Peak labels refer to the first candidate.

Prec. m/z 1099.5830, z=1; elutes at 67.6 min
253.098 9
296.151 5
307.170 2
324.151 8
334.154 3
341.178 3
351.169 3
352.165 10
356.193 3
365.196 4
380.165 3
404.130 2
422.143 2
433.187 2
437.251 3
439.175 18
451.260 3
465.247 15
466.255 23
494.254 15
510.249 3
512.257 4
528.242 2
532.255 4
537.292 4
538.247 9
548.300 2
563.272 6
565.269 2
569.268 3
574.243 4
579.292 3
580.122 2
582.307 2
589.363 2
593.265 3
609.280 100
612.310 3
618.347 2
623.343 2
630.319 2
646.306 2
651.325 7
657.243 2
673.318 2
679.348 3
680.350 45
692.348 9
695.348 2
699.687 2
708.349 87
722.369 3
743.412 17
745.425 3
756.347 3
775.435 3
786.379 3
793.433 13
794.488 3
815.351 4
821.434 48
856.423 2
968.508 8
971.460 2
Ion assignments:
743.412 y6
494.254 b4
609.280 b5 +D
708.349 b6 +V
821.434 b7 +I
968.508 b8 +F
466.255 a4
680.350 a6
793.433 a7
253.098 internal-HD
296.151 internal-WH-CO
324.151 internal-WH
352.165 internal-HDV
439.175 internal-WHD
465.247 internal-HDVI
538.247 internal-WHDV
Sequence: GLWHDVIFI
Chance of being right: 90%
Formula: C55H78N12O12
Calculated mass: 1098.5862 Da
Error: -9.5 ppm
Bond coverage: 6 of 8
Species: Homo sapiens
Order taken from the database: G1-W3

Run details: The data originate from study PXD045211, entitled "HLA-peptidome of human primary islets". Organism of origin: Homo sapiens. Sample conditions: material: pancreatic islets; clinical group: non-diabetic donor; treatment: none (untreated); extract: HLA class I-bound peptides (W6/32 immunoprecipitation). No protease was used to prepare these peptides. Note that the instrument was timsTOF SCP.